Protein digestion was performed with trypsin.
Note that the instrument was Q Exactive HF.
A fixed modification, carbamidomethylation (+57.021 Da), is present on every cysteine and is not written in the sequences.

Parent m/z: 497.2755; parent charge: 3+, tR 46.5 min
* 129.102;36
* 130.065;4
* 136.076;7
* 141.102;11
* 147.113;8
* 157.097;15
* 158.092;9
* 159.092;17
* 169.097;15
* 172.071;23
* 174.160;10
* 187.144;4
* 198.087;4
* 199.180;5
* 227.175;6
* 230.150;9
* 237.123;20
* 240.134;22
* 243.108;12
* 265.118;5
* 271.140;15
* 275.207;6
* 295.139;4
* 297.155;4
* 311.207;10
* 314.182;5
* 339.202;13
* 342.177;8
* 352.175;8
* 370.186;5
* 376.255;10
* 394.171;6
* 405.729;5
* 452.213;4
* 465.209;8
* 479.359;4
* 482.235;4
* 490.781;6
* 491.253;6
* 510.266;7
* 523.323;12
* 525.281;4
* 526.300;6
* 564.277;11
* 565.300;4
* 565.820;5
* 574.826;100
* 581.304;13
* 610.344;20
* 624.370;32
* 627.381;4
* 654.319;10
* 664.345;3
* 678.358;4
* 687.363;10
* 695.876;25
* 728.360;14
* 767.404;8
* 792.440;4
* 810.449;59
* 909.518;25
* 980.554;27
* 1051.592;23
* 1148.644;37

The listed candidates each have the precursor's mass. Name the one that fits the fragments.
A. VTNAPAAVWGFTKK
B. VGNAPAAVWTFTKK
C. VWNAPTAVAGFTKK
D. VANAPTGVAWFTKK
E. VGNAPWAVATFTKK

Chosen: B (VGNAPAAVWTFTKK). b and y ion matches: 5 for A, 21 for B, 5 for C, 5 for D and 14 for E.

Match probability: 99%
Fragment ions: 574.826: y(10)^2, 810.449: y(6), 1148.644: y(10), 129.102: a(2), 624.370: y(5), 980.554: y(8), 695.876: y(13)^2, 909.518: y(7), 172.071: internal GN, 1051.592: y(9), 240.134: internal APA, 610.344: y(11)^2, 159.092: imm(W), 157.097: b(2), 169.097: internal AP, 271.140: b(3), 581.304: b(7), 339.202: internal PAAV, 243.108: internal GNA, 523.323: y(4), 141.102: internal AP-CO, 564.277: b(7)-NH3, 687.363: y(13)-NH3^2, 376.255: y(3), 230.150: internal TK, 147.113: y(1), 342.177: b(4), 510.266: b(6), 275.207: y(2), 490.781: y(8)^2, 526.300: y(9)^2, 405.729: y(6)^2, 314.182: a(4), 565.820: y(10)-H2O^2, 792.440: y(6)-H2O, 525.281: internal PAAVW